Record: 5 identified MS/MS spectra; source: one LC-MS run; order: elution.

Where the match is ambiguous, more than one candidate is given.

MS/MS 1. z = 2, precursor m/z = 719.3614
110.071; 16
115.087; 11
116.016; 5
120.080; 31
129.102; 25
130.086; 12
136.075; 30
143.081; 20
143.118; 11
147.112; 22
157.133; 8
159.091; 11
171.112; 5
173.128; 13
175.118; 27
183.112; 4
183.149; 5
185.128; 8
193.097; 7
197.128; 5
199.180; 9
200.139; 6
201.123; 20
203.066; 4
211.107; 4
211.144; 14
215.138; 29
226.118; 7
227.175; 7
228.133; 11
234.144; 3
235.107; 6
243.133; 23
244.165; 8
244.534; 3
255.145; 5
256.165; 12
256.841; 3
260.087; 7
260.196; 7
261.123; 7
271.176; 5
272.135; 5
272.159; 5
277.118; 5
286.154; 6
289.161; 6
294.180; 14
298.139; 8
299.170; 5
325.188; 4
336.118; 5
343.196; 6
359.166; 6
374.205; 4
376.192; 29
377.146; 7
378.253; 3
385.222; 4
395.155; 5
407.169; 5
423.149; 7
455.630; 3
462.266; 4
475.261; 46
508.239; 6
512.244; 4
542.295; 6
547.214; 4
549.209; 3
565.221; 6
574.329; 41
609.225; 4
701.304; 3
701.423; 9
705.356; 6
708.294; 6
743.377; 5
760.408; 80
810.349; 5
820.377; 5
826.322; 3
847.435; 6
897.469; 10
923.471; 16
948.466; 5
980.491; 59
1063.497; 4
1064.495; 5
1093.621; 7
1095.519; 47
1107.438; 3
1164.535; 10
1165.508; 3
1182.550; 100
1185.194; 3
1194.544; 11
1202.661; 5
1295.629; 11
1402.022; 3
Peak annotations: 175.118 -> y1, 289.161 -> y2, 376.192 -> y3, 475.261 -> y4, 574.329 -> y5, 760.408 -> y6, 923.471 -> y7, 980.491 -> y8, 1095.519 -> y9, 1182.550 -> y10, 1295.629 -> y11, 143.081 -> b2, 256.165 -> b3, 343.196 -> b4, 272.135 -> y2-NH3, 359.166 -> y3-NH3, 743.377 -> y6-NH3, 1164.535 -> y10-H2O, 325.188 -> b4-H2O, 115.087 -> a2, 157.133 -> internal-AL-CO, 173.128 -> internal-LS-CO, 183.112 -> internal-LS-H2O, 185.128 -> internal-AL, 201.123 -> internal-LS, 203.066 -> internal-SD, 260.087 -> internal-SDG, 272.159 -> internal-ALS, 286.154 -> internal-WV, 336.118 -> internal-DGY, 385.222 -> internal-WVV, 407.169 -> internal-GYW, 423.149 -> internal-SDGY, 136.075 -> immonium Y, 159.091 -> immonium W
Suggested sequence: AALSDGYWVVSNR [very high]
Calculated mass: 1436.7048 Da
Mass error: +2.4 ppm
Cleavages seen: 11 of 12
Measured neutral mass: 1436.708 Da
Order taken from the database: none

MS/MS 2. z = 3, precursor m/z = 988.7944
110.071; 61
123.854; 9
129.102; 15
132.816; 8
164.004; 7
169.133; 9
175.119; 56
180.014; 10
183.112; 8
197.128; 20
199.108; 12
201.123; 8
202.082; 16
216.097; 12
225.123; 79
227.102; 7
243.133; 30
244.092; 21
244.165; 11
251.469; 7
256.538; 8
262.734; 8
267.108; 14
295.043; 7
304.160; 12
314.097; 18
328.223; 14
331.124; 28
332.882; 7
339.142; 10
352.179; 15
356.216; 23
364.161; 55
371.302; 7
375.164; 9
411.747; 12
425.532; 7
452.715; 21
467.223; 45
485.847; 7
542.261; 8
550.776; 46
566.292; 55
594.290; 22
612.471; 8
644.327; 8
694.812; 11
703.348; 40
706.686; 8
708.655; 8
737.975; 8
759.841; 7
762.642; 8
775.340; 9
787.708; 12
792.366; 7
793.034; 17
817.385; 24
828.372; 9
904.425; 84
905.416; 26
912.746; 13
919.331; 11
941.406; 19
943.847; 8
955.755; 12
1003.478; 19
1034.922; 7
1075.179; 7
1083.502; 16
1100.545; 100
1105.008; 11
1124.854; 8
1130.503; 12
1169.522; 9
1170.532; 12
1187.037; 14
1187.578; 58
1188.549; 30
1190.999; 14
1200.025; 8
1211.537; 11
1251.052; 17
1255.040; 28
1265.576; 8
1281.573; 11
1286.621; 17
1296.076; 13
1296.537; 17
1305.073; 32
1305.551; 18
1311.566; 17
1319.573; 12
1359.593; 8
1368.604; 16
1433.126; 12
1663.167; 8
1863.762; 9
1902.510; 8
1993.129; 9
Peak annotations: 175.119 -> y1, 304.160 -> y2, 467.223 -> y3, 566.292 -> y4, 703.348 -> y5, 352.179 -> y5++, 817.385 -> y6, 904.425 -> y7, 452.715 -> y7++, 1100.545 -> y9, 550.776 -> y9++, 1187.578 -> y10, 594.290 -> y10++, 905.416 -> y15++, 542.261 -> y9-NH3++, 331.124 -> internal-SNE, 339.142 -> internal-SNH, 364.161 -> internal-PEH, 110.071 -> immonium H
Suggested sequence: (ac)-LIC(cam)SISNEVPEHPC(cam)VSPVSNHVYER [high]
Calculated mass: 2963.3906 Da
Mass error: -9.8 ppm
Cleavages seen: 10 of 24
Measured neutral mass: 2963.361 Da
Order taken from the database: L1-P10, E11-V15, P17-V18

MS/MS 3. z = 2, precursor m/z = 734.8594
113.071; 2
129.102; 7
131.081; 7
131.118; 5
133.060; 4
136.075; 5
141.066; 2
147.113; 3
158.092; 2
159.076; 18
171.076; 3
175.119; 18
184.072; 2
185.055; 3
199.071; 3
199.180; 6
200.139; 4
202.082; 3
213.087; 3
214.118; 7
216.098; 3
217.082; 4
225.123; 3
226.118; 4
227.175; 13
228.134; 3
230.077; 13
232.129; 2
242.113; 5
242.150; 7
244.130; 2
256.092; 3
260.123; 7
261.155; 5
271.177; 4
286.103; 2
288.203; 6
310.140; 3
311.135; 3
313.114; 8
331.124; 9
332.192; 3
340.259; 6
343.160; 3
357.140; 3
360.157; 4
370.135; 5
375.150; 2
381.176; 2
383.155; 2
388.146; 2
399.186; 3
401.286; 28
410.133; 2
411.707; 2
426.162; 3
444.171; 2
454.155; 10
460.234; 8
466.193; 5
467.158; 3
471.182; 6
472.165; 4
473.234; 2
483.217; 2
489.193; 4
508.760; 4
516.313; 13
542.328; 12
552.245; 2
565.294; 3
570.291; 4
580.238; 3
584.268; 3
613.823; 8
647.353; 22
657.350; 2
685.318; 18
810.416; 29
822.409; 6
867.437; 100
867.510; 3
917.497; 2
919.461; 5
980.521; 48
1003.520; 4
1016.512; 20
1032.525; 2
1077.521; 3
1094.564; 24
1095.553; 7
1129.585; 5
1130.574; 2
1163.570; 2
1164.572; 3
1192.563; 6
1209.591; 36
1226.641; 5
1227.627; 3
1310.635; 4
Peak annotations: 175.119 -> y1, 288.203 -> y2, 401.286 -> y3, 516.313 -> y4, 647.353 -> y5, 810.416 -> y6, 867.437 -> y7, 980.521 -> y8, 1094.564 -> y9, 1209.591 -> y10, 1310.635 -> y11, 159.076 -> b2, 260.123 -> b3, 375.150 -> b4, 489.193 -> b5, 158.092 -> y1-NH3, 271.177 -> y2-NH3, 1192.563 -> y10-NH3, 141.066 -> b2-H2O, 242.113 -> b3-H2O, 357.140 -> b4-H2O, 471.182 -> b5-H2O, 472.165 -> b5-NH3, 584.268 -> b6-H2O, 131.081 -> a2, 232.129 -> a3, 199.071 -> internal-TN(deam)-H2O, 199.180 -> internal-LL-CO, 200.139 -> internal-NL-CO, 202.082 -> internal-N(deam)N-CO, 217.082 -> internal-TN(deam), 227.175 -> internal-LL, 228.134 -> internal-NL, 230.077 -> internal-N(deam)N, 313.114 -> internal-TN(deam)N-H2O, 331.124 -> internal-TN(deam)N, 343.160 -> internal-N(deam)NL, 360.157 -> internal-MDL, 388.146 -> internal-GTN(deam)N, 467.158 -> internal-GYMD, 136.075 -> immonium Y
Suggested sequence: TGTN(deam)NLGYMDLLR [very high]
Calculated mass: 1467.7028 Da
Mass error: +1.0 ppm
Cleavages seen: 11 of 12
Measured neutral mass: 1467.704 Da
Order taken from the database: T1-G2

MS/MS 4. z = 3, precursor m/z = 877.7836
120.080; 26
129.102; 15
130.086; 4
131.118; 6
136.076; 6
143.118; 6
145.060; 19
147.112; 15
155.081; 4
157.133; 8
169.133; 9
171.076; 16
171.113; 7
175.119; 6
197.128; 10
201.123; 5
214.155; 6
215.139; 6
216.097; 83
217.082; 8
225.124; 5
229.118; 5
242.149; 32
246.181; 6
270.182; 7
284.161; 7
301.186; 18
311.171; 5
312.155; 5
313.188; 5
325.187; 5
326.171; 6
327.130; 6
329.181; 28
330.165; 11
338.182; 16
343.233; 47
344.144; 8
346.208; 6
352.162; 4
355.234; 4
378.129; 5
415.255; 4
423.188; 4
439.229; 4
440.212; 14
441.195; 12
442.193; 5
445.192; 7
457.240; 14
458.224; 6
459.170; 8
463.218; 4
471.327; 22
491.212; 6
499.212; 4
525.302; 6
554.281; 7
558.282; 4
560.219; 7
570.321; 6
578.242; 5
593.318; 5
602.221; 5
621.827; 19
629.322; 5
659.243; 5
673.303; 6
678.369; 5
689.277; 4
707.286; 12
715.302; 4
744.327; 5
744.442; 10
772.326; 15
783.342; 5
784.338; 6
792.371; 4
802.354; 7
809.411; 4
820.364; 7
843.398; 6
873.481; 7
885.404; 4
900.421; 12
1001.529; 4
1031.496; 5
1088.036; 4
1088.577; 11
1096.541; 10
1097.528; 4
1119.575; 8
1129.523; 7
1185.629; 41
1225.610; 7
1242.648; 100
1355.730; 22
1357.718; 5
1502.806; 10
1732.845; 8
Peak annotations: 147.112 -> y1, 246.181 -> y2, 343.233 -> y3, 471.327 -> y4, 744.442 -> y6, 873.481 -> y7, 1001.529 -> y8, 1088.577 -> y9, 1185.629 -> y10, 593.318 -> y10++, 1242.648 -> y11, 621.827 -> y11++, 1355.730 -> y12, 678.369 -> y12++, 1502.806 -> y13, 809.411 -> y14++, 1732.845 -> y15, 1031.496 -> y18++, 145.060 -> b2, 216.097 -> b3, 329.181 -> b4, 457.240 -> b5, 570.321 -> b6, 1129.523 -> b11, 129.102 -> y1-H2O, 130.086 -> y1-NH3, 1225.610 -> y11-NH3, 311.171 -> b4-H2O, 439.229 -> b5-H2O, 440.212 -> b5-NH3, 301.186 -> a4, 143.118 -> internal-IG-CO, 155.081 -> internal-GP, 169.133 -> internal-PV-CO, 171.113 -> internal-IG, 197.128 -> internal-PV, 201.123 -> internal-DL-CO, 214.155 -> internal-LQ-CO, 215.139 -> internal-LT, 217.082 -> internal-TD, 229.118 -> internal-DL, 242.149 -> internal-LQ, 312.155 -> internal-LTD-H2O, 313.188 -> internal-ALQ, 330.165 -> internal-LTD, 344.144 -> internal-DLD, 355.234 -> internal-LQL, 378.129 -> internal-DDF, 442.193 -> internal-PSQE, 445.192 -> internal-TDLD, 458.224 -> internal-QLTD, 459.170 -> internal-DLDD, 491.212 -> internal-LDDF, 602.221 -> internal-PSQEC(cam), 715.302 -> internal-PSQEC(cam)I, 120.080 -> immonium F
Suggested sequence: SGALQLTDLDDFIGPSQEC(cam)IKPVK [very high]
Calculated mass: 2630.3262 Da
Mass error: +1.1 ppm
Cleavages seen: 19 of 23
Measured neutral mass: 2630.329 Da
Order taken from the database: S1-G2, T7-L9, C19-I20

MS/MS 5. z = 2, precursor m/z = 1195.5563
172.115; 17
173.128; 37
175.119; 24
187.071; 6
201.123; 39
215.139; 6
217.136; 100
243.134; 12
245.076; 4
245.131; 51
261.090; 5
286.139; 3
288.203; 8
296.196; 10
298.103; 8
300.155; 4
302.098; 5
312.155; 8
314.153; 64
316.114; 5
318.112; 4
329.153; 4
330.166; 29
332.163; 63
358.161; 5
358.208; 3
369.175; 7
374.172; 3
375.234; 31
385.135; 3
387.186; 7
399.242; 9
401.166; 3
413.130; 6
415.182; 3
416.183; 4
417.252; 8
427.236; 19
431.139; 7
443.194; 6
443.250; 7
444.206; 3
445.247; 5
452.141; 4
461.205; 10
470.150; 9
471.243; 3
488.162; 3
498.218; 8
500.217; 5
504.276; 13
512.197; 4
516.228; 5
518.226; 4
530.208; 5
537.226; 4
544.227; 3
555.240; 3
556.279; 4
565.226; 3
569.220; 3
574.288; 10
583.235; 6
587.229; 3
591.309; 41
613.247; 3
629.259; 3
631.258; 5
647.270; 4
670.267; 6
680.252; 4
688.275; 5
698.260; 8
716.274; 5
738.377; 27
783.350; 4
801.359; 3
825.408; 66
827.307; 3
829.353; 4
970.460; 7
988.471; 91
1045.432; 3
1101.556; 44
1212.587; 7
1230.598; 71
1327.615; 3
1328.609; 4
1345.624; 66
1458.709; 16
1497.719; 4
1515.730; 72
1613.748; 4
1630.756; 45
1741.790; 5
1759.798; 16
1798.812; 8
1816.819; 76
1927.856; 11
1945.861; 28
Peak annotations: 175.119 -> y1, 288.203 -> y2, 375.234 -> y3, 504.276 -> y4, 591.309 -> y5, 738.377 -> y6, 825.408 -> y7, 988.471 -> y8, 1101.556 -> y9, 1230.598 -> y10, 1345.624 -> y11, 1458.709 -> y12, 1515.730 -> y13, 1630.756 -> y14, 1759.798 -> y15, 1816.819 -> y16, 1945.861 -> y17, 245.131 -> b2, 332.163 -> b3, 445.247 -> b4, 574.288 -> b5, 358.208 -> y3-NH3, 970.460 -> y8-H2O, 1212.587 -> y10-H2O, 1327.615 -> y11-H2O, 1328.609 -> y11-NH3, 1497.719 -> y13-H2O, 1741.790 -> y15-H2O, 1798.812 -> y16-H2O, 1927.856 -> y17-H2O, 314.153 -> b3-H2O, 427.236 -> b4-H2O, 556.279 -> b5-H2O, 217.136 -> a2, 417.252 -> a4, 173.128 -> internal-IS-CO, 187.071 -> internal-EG, 201.123 -> internal-IS, 215.139 -> internal-LE-CO, 243.134 -> internal-LE, 245.076 -> internal-ED, 286.139 -> internal-DGL, 298.103 -> internal-EGE-H2O, 300.155 -> internal-LEG, 302.098 -> internal-GED, 312.155 -> internal-SLE-H2O, 316.114 -> internal-EGE, 330.166 -> internal-SLE, 358.161 -> internal-LDE, 387.186 -> internal-SLEG, 401.166 -> internal-DGLD, 415.182 -> internal-EDGL, 431.139 -> internal-EGED, 443.250 -> internal-ISLE, 471.243 -> internal-LDEI
Suggested sequence: MISLEGEDGLDEIYSFSESLR [very high]
Calculated mass: 2389.0995 Da
Mass error: -0.6 ppm
Cleavages seen: 19 of 20
Measured neutral mass: 2389.098 Da
Order taken from the database: M1-I2

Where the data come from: This sample is of Homo sapiens origin. Conditions of this sample: clinical group: histologically normal; time: adult; material: B cells; extract: basic reversed-phase peptide fractionation; method: basic reversed-phase fractionation, LTQ Orbitrap Elite; fraction: 15. Fragmentation = HCD.